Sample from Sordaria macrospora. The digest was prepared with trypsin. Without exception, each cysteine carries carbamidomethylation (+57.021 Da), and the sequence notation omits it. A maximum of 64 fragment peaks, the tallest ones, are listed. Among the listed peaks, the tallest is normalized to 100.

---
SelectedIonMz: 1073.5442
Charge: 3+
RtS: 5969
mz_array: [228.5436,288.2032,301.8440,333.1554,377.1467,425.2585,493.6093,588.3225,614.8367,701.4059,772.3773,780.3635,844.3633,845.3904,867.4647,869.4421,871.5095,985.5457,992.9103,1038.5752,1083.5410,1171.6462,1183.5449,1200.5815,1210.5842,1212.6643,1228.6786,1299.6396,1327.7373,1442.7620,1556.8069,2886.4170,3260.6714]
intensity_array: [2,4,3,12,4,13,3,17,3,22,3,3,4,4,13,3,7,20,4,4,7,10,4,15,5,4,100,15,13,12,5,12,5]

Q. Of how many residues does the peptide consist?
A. 29 residues long.

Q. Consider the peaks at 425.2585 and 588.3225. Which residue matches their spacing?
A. The two peaks differ by 163.0640; this matches tyrosine (Y), residue mass 163.0633.

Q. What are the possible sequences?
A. FANPDDALKEVVDTFNDVGVSNGIIYHLR
P(correct): 99%

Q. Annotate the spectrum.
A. 288.2032: y2, 333.1554: b3, 425.2585: y3, 588.3225: y4, 614.8367: y11++, 701.4059: y5, 844.3633: b8, 871.5095: y7, 985.5457: y8, 1171.6462: y10, 1183.5449: b11-NH3, 1200.5815: b11, 1228.6786: y11, 1299.6396: b12, 1327.7373: y12, 1442.7620: y13, 1556.8069: y14, 2886.4170: y26